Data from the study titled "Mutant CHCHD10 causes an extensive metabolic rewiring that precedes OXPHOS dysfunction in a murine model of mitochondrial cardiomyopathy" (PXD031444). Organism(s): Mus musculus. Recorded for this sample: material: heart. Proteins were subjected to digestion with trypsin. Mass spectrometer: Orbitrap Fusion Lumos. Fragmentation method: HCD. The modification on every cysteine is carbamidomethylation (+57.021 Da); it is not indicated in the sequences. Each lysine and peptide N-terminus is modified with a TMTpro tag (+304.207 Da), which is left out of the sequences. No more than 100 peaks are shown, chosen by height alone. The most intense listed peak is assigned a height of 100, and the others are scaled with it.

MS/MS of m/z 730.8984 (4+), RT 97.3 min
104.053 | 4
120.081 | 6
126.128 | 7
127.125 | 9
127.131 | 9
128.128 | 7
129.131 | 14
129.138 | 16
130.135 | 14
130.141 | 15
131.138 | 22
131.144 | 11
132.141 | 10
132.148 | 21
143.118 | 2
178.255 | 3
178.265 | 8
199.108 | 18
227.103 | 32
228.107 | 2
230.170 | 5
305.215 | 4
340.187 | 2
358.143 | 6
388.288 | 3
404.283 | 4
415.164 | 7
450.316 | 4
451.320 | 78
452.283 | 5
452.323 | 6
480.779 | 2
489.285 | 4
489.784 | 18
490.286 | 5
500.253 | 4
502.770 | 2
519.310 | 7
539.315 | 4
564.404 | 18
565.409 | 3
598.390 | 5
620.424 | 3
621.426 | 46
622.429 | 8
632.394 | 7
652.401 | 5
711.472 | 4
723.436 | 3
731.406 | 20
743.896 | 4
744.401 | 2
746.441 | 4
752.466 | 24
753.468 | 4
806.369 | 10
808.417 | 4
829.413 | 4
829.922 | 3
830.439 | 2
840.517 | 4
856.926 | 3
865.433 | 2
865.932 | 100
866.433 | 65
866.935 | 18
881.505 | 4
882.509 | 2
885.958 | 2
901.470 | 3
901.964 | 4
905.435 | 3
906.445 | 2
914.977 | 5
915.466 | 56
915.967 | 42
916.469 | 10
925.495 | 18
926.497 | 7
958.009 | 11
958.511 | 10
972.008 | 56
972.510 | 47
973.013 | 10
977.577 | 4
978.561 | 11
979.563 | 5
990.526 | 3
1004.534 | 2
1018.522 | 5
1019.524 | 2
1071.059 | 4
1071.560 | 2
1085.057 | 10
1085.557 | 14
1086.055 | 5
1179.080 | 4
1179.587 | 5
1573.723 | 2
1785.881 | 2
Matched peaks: 104.053 imm(M); 120.081 imm(F); 126.128 reporter ion; 127.125 reporter ion; 127.131 reporter ion; 128.128 reporter ion; 129.131 reporter ion; 129.138 reporter ion; 130.135 reporter ion; 130.141 reporter ion; 131.138 reporter ion; 131.144 reporter ion; 132.141 reporter ion; 132.148 reporter ion; 199.108 int(PE-CO); 227.103 int(PE); 228.107 int(PE) 13C; 305.215 tag ion; 340.187 int(LPE); 358.143 int(PEM); 415.164 int(PEMG); 451.320 y1; 452.283 b1; 452.323 y1 13C; 480.779 y6-H2O^2+; 489.784 y6^2+; 490.286 y6^2+ 13C; 539.315 b2; 564.404 y2; 565.409 y2 13C; 621.426 y3; 622.429 y3 13C; 652.401 b3; 723.436 b4; 743.896 b10^2+; 744.401 b10^2+ 13C; 752.466 y4; 753.468 y4 13C; 808.417 b11^2+; 830.439 y12-NH3^2+; 856.926 b12-H2O^2+; 865.932 b12^2+; 866.433 b12^2+ 13C; 866.935 b12^2+ 13C2; 881.505 y5; 882.509 y5 13C; 915.466 b13^2+; 915.967 b13^2+ 13C; 916.469 b13^2+ 13C2; 925.495 b6; 926.497 b6 13C; 972.008 b14^2+; 972.510 b14^2+ 13C; 973.013 b14^2+ 13C2; 978.561 y6; 979.563 y6 13C; 1085.057 b16^2+; 1085.557 b16^2+ 13C; 1086.055 b16^2+ 13C2; 1179.080 b18^2+; 1179.587 b18^2+ 13C
Peptide call: FSIASDYRLEEDVLPEMGIK
Reliability: 99%
Molecular formula: C119[13C]14H212N26[15N]4O40S
Theoretical neutral mass: 2919.5549 Da
Precursor mass error: +3.3 ppm
Matched intensity: 84%
Taxon: Mus musculus
Precursor neutral mass: 2919.564 Da
Residues the ladder does not order: S5-D6, Y7-E10
Likely interfering peptide: VDLNSNGFICDYELHELFK (4+, m/z 731.13): 519.310 b2; 598.390 y2; 632.394 b3; 711.472 y3; 746.441 b4; 840.517 y4; 977.577 y5; 1004.534 b7